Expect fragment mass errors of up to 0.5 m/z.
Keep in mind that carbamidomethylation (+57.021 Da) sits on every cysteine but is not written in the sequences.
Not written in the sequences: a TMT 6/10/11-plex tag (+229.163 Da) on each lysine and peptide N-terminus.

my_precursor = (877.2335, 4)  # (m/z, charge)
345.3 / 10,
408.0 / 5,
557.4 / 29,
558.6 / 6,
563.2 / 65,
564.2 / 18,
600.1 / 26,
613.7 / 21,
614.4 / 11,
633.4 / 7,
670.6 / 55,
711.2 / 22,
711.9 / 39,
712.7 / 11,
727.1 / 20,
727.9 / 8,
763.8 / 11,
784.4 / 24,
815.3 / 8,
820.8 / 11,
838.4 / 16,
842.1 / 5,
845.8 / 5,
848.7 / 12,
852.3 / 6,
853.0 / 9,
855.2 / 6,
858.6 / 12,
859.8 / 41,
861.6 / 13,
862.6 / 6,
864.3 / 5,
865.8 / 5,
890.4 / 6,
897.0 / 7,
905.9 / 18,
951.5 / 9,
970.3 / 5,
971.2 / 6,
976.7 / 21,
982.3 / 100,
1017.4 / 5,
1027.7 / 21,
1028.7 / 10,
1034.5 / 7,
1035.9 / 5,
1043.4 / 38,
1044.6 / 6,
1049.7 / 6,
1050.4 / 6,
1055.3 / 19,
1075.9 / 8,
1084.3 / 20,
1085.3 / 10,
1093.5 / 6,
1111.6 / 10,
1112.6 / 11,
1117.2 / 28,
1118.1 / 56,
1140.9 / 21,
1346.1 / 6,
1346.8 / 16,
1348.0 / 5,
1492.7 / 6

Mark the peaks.
563.2 is y5, 838.4 is y7, 951.5 is y8, 711.9 is y10++, 1027.7 is y15++, 1084.3 is y16++, 1140.9 is y17++, 1346.1 is y21++, 345.3 is b1, 557.4 is b6++, 614.4 is b7++, 670.6 is b8++, 727.1 is b9++, 784.4 is b10++, 848.7 is b11++, 1043.4 is b14++, 890.4 is b17+++, 982.3 is b19+++, 1111.6 is b23+++, 976.7 is b13-H2O++, 905.9 is b12++ or y13++, 564.2 is y5 13C

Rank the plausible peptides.
DLKPSNILINENCDLKICDFGLAR
ID confidence: 0.99

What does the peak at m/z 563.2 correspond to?
Ion y5 is the peak at m/z 563.2: the last 5 residues (FGLAR), charge 1+.

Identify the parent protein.
Mitogen-activated protein kinase HOG1 (HOG1, P32485), residues 144 to 167.